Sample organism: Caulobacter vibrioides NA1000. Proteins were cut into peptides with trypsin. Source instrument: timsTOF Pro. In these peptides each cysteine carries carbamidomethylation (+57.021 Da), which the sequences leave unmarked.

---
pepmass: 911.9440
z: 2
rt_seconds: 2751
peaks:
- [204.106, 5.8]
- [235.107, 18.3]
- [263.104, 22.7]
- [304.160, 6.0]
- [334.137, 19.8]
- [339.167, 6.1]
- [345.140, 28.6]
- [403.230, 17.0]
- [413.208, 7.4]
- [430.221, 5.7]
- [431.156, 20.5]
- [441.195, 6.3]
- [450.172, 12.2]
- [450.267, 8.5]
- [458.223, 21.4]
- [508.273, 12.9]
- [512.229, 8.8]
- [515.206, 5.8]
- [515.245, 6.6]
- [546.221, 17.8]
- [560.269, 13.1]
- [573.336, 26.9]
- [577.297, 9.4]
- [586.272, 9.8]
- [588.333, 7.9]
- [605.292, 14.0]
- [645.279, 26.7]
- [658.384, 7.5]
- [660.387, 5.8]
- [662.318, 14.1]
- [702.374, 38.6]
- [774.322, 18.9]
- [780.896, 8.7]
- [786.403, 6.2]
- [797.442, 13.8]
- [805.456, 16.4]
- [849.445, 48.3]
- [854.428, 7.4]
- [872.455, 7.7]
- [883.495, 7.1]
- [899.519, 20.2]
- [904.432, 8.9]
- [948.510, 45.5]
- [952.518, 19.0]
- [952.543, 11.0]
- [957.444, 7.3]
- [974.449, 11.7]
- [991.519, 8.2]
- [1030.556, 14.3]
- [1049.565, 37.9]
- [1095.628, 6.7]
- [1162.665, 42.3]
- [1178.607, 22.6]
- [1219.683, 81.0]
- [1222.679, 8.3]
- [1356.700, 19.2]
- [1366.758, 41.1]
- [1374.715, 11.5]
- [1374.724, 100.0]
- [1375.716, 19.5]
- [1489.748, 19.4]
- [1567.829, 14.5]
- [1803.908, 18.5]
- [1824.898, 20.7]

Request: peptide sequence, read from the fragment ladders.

Charge 2+ and m/z 911.9440 put the neutral mass of the precursor at 1821.873 Da.

y series | from C-terminus | start H2O + H+ (19.018):
y2 304.160: +285.142 = a gap that fits E + R, or V + W (order open)
y3 403.230: +99.070 = V
y5 573.336: +170.106 = a gap that fits A + V, or G + L/I (order open)
y6 702.374: +129.038 = E
y7 849.445: +147.071 = F
y8 948.510: +99.065 = V
y9 1049.565: +101.055 = T
y10 1178.607: +129.042 = E
y12 1374.724: +196.117 = a gap that fits P + V (order open)
y13 1489.748: +115.024 = D
Delta mass, final y ion to intact peptide (MH+): 333.13 = a gap that fits F + W, or M(+15.99) + W (order open)

Series: b; read from: N-terminus; start: a proton (1.007):
b2 263.104: +262.097 = a gap that fits D + F, or M + M (order open)
b3 334.137: +71.033 = A
b5 546.221: +212.084 = a gap that fits D + P (order open)
b6 645.279: +99.058 = V
b7 774.322: +129.043 = E
b9 974.449: +200.127 = a gap that fits L/I + S, or T + V (order open)

Between the cleavages of b 546.221 and y 1374.724, by the precursor mass: 97.06 = P

Partial sequence: [gap 262.097]ADPVETVFE[gap 170.106]V[gap 285.142].

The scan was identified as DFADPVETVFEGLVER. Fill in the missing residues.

262.097 Da is DF, whose residues add up to 262.095.
170.106 Da is GL, whose residues add up to 170.106.
285.142 Da is ER, whose residues add up to 285.144.
Peptide mass: 1821.878 Da (calculated).

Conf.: very strong, 99%
Explained peaks: 304.16 is y2; 403.23 is y3; 573.34 is y5; 702.37 is y6; 849.45 is y7; 948.51 is y8; 1049.57 is y9; 1178.61 is y10; 1374.72 is y12; 1489.75 is y13; 780.90 is y14^2+; 854.43 is y15^2+; 263.10 is b2; 334.14 is b3; 546.22 is b5; 645.28 is b6; 774.32 is b7; 974.45 is b9; 1356.70 is y12-18; 431.16 is b4-18; 235.11 is a2; 441.20 is int DPVE; 1375.72 is y12 isotope